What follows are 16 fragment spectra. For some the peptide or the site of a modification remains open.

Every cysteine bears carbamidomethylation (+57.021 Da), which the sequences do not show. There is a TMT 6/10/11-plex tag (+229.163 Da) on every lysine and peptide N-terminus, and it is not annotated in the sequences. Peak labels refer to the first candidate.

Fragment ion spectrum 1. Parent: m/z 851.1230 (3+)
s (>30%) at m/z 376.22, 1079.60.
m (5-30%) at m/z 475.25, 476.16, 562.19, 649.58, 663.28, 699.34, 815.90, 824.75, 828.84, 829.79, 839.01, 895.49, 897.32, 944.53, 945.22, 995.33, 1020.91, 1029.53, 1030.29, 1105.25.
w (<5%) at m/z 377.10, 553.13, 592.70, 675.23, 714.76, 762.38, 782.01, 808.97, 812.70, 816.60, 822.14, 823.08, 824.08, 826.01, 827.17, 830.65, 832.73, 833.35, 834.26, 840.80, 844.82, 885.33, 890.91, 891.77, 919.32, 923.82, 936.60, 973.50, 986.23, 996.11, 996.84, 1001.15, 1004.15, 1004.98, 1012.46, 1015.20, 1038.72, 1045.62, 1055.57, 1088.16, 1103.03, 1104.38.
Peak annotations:
y1 +K: 376.22
y2 +V: 475.25
y3 +S: 562.19
y4 +T: 663.28
y5 +V: 762.38
b15++: 945.22
b16++ +T: 995.33
b18-H2O++: 1079.60
y1 iso1: 377.10
y2 iso1: 476.16
Possible sequences: {"VAEFNN[+0.9840]VTPLSEEEVTSVK": 0.50, "VAEFN[+0.9840]NVTPLSEEEVTSVK": 0.45}

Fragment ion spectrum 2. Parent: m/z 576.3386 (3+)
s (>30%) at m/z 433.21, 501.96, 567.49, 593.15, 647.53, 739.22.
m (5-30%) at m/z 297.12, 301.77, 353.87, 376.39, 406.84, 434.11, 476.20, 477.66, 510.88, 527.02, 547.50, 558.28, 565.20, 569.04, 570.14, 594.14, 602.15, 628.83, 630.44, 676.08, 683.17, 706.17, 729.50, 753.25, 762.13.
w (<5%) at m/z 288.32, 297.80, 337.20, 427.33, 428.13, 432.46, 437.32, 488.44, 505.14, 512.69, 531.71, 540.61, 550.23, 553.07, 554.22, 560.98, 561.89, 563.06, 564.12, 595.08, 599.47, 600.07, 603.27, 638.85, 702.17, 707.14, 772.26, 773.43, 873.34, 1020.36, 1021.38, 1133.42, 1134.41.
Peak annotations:
y1 +K: 376.39
y2 +G: 433.21
y3 +C: 593.15
y3++: 297.12
y4++ +L: 353.87
y5++ +F: 427.33
y6++ +T: 477.66
y9++ +TSI: 628.83
b5: 772.26
b6 +T: 873.34
b6++: 437.32
b7++ +F: 510.88
b8++ +L: 567.49
b9++ +C: 647.53
b10++ +G: 676.08
y8-H2O++: 569.04
b7-H2O++: 501.96
y2 iso1: 434.11
y3 iso1: 594.14
Possible sequences: {"IQTSITFLCGK isolated at M+1": 0.99}

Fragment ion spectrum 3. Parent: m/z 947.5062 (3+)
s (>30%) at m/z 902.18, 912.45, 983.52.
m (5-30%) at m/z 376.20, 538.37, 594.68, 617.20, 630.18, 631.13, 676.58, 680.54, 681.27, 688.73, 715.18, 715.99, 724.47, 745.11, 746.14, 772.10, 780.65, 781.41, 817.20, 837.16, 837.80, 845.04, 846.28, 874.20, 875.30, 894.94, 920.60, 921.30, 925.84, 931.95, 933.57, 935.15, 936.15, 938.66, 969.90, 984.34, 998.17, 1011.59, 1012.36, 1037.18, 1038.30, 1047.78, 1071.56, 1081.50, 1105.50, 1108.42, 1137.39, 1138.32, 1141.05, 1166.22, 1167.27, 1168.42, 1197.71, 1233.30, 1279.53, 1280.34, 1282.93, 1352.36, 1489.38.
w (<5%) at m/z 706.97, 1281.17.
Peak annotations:
y6: 631.13
y7 +D: 746.14
y8 +A: 817.20
y9 +G: 874.20
y10 +Y: 1037.18
y11 +E: 1166.22
y12 +L: 1279.53
b5++: 538.37
b6++ +I: 594.68
b7++ +A: 630.18
b9++ +TS: 724.47
b10++ +L: 780.65
b11++ +L: 837.80
b12++ +E: 902.18
b13++ +Y: 983.52
b14++ +G: 1012.36
b15++ +A: 1047.78
b16++ +D: 1105.50
b18++ +AN: 1197.71
b20++ +AV: 1282.93
y9 iso1: 875.30
y10 iso1: 1038.30
y11 iso1: 1167.27
y12 iso1: 1280.34
Possible sequences: {"KNQMDIATSLLEYGADANAVTR isolated at M+1": 0.99}

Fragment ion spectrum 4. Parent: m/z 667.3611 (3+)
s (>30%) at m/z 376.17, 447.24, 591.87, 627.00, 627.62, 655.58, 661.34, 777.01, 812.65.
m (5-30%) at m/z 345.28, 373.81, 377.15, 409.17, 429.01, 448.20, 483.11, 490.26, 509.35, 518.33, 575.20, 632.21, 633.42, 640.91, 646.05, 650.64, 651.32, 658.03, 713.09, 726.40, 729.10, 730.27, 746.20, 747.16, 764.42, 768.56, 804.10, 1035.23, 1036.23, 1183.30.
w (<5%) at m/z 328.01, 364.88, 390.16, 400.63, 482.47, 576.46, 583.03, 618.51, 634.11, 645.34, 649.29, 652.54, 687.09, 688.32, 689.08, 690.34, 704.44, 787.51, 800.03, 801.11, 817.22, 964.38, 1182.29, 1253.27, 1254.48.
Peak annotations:
y1 +K: 376.17
y2 +A: 447.24
y3 +Q: 575.20
y5 +GN: 746.20
y5++: 373.81
y6 +A: 817.22
y6++: 409.17
y7 +F: 964.38
b7: 1035.23
b7++: 518.33
b8++ +F: 591.87
b9++ +A: 627.00
b10++ +G: 655.58
b12++ +NQ: 777.01
b13++ +A: 812.65
b7-H2O++: 509.35
y1 iso1: 377.15
y2 iso1: 448.20
y5 iso1: 747.16
b7 iso1: 1036.23
Possible sequences: {"LQDTNSFFAGNQAK isolated at M+1": 0.99}

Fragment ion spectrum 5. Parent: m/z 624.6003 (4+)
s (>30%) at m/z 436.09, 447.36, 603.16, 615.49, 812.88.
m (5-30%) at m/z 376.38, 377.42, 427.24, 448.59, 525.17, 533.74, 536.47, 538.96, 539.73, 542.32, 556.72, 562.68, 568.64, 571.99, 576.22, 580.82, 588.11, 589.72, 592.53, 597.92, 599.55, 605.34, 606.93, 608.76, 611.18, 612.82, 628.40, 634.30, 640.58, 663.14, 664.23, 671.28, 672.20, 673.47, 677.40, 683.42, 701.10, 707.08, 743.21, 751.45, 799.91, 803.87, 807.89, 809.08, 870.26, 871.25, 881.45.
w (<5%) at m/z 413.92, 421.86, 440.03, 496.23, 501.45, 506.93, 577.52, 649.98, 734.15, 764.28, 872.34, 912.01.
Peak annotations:
y2 +AK: 447.36
y3 +E: 576.22
y4 +S: 663.14
y13++: 812.88
b6: 870.26
y4 iso1: 664.23
b6 iso1: 871.25
Possible sequences: {"SLNQPTPPPMPILSQSEAK isolated at M+2": 0.70, "SLN[+0.9840]QPTPPPMPILSQSEAK isolated at M+1": 0.20, "SLNQ[+0.9840]PTPPPMPILSQSEAK isolated at M+1": 0.05}

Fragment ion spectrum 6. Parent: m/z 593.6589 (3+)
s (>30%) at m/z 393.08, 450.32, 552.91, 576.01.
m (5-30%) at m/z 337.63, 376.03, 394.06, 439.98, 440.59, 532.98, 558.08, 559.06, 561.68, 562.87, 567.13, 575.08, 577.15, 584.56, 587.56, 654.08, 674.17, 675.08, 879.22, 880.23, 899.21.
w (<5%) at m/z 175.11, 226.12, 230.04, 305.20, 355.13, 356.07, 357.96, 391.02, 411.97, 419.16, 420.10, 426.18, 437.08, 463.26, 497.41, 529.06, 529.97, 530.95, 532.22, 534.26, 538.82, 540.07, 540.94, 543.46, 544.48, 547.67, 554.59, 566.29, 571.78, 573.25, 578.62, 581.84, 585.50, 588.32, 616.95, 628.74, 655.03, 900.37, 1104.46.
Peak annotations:
y1 +K: 376.03
y3 +NS: 577.15
y4 +P: 674.17
y6 +PQ: 899.21
y6++: 450.32
y8++ +PQ: 562.87
b4: 654.08
b6 +PQ: 879.22
b6++: 439.98
b8 +PQ: 1104.46
b8++: 552.91
b4 iso1: 655.03
y4 iso1: 675.08
b6 iso1: 880.23
Possible sequences: {"GHETPQPQPNSK isolated at M+1": 0.98}

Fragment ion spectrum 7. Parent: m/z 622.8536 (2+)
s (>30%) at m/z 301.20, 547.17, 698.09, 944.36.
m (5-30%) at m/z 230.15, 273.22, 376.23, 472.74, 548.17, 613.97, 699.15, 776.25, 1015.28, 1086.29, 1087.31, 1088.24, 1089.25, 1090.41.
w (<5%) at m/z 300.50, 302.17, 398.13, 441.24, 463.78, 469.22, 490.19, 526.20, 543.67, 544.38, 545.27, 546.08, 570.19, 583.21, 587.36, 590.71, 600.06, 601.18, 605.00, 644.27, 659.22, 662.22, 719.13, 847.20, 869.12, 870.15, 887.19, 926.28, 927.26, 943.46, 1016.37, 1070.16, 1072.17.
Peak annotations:
y1 +K: 376.23
y2 +N: 490.19
y3 +G: 547.17
y4 +N[+0.9840]: 662.22
y5 +G: 719.13
y6 +G: 776.25
y7 +A: 847.20
y8 +P: 944.36
y8++: 472.74
b1 +A: 301.20
b2 +P: 398.13
b3 +A: 469.22
b4 +G: 526.20
b5 +G: 583.21
b6 +N[+0.9840]: 698.09
b8 +GN: 869.12
y8-H2O: 926.28
a1: 273.22
prec-H2O++: 613.97
y3 iso1: 548.17
b6 iso1: 699.15
b8 iso1: 870.15
Possible sequences: {"APAGGN[+0.9840]GNK": 0.99}

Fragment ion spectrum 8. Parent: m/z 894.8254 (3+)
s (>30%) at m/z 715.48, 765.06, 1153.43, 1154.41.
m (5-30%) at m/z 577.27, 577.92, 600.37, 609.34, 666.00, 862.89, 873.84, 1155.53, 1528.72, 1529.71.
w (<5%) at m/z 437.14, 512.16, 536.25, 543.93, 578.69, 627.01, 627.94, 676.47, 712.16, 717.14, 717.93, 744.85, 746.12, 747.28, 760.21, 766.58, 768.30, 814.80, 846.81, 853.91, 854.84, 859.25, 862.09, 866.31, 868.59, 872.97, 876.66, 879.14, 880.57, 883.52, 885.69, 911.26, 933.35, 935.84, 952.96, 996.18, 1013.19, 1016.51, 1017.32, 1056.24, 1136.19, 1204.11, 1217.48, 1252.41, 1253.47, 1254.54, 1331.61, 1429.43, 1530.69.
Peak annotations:
y7: 717.14
y11: 1153.43
y11++: 577.27
y12 +V: 1252.41
y12++: 627.01
b10++: 666.00
b11++ +V: 715.48
b12 +V: 1528.72
b12++: 765.06
y17-H2O++: 880.57
b9-H2O++: 600.37
y12 iso1: 1253.47
b12 iso1: 1529.71
Possible sequences: {"TDSDQQISILVVPPLEPGTTSVR isolated at M+1": 0.90}

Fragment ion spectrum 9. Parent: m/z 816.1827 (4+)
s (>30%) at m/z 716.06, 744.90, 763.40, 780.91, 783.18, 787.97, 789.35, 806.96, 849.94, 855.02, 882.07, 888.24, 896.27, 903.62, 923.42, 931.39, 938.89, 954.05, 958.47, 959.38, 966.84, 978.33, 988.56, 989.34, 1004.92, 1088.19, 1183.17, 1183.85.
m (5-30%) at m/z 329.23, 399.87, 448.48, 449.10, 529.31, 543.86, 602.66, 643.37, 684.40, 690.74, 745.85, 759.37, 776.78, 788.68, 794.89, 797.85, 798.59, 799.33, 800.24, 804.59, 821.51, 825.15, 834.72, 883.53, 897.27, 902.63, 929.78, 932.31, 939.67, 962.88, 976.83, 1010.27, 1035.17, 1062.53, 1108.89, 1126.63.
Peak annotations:
y3 +PGR: 329.23
y7: 799.33
y8 +P: 896.27
y11++ +FQN: 643.37
y14++ +PAV: 776.78
y15++ +D: 834.72
y17++ +LH: 959.38
y20++ +GSI: 1088.19
b5: 763.40
b14++: 855.02
b15++ +P: 903.62
b16++ +A: 938.89
b17++ +V: 988.56
b18++ +F: 1062.53
b20++ +QN: 1183.17
b25+++: 978.33
y8 iso1: 897.27
Possible sequences: {"GTEVFPLIGSILHDPAVFQNPGEFHPGR isolated at M+1": 0.99}

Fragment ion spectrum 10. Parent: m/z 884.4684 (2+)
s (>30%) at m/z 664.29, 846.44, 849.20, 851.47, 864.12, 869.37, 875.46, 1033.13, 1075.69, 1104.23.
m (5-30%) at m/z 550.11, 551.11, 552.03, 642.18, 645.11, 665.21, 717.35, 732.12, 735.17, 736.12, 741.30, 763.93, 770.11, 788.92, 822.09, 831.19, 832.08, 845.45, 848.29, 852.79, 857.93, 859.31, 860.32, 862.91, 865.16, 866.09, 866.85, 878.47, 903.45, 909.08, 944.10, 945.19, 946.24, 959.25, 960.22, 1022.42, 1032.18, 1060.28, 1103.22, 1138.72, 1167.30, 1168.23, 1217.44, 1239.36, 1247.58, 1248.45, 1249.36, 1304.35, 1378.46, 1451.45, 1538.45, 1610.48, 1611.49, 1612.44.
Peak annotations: no assignments
Possible sequences: no peptide assigned

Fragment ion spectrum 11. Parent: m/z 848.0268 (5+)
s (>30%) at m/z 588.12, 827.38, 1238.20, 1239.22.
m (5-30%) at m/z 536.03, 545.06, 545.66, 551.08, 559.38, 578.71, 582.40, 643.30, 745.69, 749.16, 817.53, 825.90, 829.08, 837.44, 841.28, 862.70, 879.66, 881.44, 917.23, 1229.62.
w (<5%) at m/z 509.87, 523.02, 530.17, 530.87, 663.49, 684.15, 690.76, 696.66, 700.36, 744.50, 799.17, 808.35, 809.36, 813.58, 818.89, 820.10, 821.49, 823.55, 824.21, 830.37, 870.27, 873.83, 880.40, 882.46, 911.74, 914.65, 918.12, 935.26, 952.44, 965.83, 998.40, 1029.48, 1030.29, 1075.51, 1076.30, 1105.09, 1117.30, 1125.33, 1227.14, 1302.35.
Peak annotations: no assignments
Possible sequences: not identified

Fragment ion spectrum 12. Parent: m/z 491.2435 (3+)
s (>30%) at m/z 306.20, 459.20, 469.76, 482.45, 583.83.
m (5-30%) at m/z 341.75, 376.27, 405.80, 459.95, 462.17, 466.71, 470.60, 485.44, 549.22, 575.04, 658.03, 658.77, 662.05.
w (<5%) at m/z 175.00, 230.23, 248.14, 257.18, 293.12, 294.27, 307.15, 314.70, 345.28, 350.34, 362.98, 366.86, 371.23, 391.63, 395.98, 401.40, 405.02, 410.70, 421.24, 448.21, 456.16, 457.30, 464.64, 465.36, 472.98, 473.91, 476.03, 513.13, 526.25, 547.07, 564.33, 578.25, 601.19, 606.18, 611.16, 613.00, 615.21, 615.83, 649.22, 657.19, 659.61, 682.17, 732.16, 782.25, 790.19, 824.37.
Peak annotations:
y1 +R: 175.00
y2 +M: 306.20
y3 +D: 421.24
y4 +Q: 549.22
y9++: 564.33
b1 +N[+0.9840]: 345.28
b2 +H: 482.45
b3 +E: 611.16
b4 +A: 682.17
b4++: 341.75
b5++ +Q: 405.80
b8++ +IQD: 583.83
prec-H2O+++: 485.44
Possible sequences: {"N[+0.9840]HEAQIQDMR": 0.99}

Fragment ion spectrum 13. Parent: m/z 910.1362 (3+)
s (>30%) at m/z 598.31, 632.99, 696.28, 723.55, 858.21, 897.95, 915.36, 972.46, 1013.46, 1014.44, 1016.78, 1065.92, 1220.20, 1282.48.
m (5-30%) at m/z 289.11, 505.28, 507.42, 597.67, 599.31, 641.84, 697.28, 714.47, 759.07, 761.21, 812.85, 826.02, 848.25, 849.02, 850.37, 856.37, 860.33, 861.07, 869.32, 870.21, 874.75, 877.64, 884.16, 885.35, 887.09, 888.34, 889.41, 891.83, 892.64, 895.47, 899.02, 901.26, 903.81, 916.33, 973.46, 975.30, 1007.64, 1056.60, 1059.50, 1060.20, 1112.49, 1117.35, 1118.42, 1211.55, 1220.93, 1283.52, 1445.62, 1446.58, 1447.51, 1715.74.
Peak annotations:
y3 +GGR: 289.11
y6 +PLV: 598.31
y7 +Y: 761.21
y9 +PG: 915.36
y10 +G: 972.46
y11 +S: 1059.50
y15: 1445.62
y15++: 723.55
y16++ +A: 759.07
y18++ +PT: 858.21
y21++ +PGY: 1016.78
b5: 696.28
b7 +PG: 850.37
b8 +Y: 1013.46
b8++: 507.42
b10 +PT: 1211.55
b11 +A: 1282.48
b11++: 641.84
b20++: 1065.92
b23++ +PLV: 1220.20
y15-H2O++: 714.47
y21-H2O++: 1007.64
b15-H2O++: 826.02
b16-H2O++: 869.32
b17-H2O++: 897.95
b20-H2O++: 1056.60
prec-H2O+++: 903.81
y6 iso1: 599.31
b5 iso1: 697.28
y9 iso1: 916.33
y10 iso1: 973.46
b8 iso1: 1014.44
b11 iso1: 1283.52
y15 iso1: 1446.58
Possible sequences: {"SGPPQPGYPTAPTSTSGPGYPLVGGR isolated at M+1": 0.90}

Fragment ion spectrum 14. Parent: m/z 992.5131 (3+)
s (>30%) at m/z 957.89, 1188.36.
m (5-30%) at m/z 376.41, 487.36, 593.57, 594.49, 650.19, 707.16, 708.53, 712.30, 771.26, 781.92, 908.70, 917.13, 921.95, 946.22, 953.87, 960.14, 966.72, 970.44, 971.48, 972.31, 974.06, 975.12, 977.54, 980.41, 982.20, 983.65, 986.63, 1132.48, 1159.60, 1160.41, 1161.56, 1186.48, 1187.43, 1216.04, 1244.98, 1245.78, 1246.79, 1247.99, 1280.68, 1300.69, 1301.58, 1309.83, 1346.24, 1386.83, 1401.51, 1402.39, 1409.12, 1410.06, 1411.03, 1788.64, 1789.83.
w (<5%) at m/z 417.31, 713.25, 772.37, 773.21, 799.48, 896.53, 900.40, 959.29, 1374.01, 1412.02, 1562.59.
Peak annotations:
y3 +LER: 417.31
y8: 1186.48
b4: 712.30
b5 +S: 799.48
b9: 1159.60
b16++: 971.48
b2 or b7++: 487.36
b4 iso1: 713.25
Possible sequences: {"EQPQSSSGESWELLPGKEELER isolated at M+2": 0.98}

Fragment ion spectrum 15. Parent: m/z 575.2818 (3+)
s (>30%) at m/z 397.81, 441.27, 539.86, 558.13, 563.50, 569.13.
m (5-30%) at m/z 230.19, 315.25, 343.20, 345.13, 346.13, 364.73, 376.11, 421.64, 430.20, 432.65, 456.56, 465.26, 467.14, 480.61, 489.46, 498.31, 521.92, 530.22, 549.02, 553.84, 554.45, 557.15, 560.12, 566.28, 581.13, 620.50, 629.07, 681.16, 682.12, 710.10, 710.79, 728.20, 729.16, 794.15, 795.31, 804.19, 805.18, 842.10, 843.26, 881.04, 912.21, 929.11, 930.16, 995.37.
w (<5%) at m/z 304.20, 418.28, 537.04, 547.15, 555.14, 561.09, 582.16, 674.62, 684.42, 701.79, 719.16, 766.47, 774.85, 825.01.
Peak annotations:
y3 +YER: 467.14
y4 +N: 581.13
y5 +F: 728.20
y6 +N: 842.10
y6++: 421.64
y7 +S: 929.11
y7++: 465.26
b4: 681.16
b5 +L: 794.15
b5++: 397.81
b6++ +S: 441.27
b7 +N: 995.37
b11++: 774.85
b3-H2O: 549.02
prec-H2O+++: 569.13
y4 iso1: 582.16
b4 iso1: 682.12
y5 iso1: 729.16
b5 iso1: 795.31
y6 iso1: 843.26
y7 iso1: 930.16
Possible sequences: {"YSSNLSNFNYER isolated at M+1": 0.99}

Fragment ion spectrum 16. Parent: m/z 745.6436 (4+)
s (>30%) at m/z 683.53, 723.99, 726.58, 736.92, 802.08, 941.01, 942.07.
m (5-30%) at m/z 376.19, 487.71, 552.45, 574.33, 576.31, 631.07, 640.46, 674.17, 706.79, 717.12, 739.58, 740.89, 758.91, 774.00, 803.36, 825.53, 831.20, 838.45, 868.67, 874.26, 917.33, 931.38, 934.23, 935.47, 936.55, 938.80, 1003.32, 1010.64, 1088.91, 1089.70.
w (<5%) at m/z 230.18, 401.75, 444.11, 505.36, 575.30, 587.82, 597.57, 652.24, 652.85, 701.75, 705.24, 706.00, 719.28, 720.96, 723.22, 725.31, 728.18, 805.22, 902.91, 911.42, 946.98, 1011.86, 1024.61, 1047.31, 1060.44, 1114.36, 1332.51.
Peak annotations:
y1 +K: 376.19
y2 +E: 505.36
y3 +A: 576.31
y4 +E: 705.24
y5++ +P: 401.75
y6 +E: 931.38
y7 +E: 1060.44
y9++ +KE: 774.00
y10++ +E: 838.45
y11++ +E: 902.91
y12++ +A: 938.80
y15+++ +KEE: 831.20
y16+++ +E: 874.26
b4++: 487.71
b5++ +E: 552.45
b6++ +A: 587.82
b7++ +E: 652.24
b8++ +E: 717.12
b10+++ +KE: 640.46
b11++ +E: 1024.61
b11+++: 683.53
b12++ +E: 1088.91
b12+++: 726.58
y5 or b14+++: 802.08
prec-H2O++++: 740.89
Possible sequences: {"EEKEEAEEKEEEPEAEK isolated at M+1": 0.99}

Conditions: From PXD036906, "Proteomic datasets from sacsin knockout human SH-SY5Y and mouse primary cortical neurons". The sample under study is from Mus musculus. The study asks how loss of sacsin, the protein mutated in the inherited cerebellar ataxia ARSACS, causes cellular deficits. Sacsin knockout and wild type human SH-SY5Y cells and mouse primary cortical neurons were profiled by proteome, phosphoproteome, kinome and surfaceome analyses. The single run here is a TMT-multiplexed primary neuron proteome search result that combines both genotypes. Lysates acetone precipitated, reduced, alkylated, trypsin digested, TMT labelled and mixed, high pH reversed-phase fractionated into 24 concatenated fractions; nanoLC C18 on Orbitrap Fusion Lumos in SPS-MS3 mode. The protease here was trypsin. The experiment used CID for fragmentation. Fragment m/z values are accurate only to about 0.5.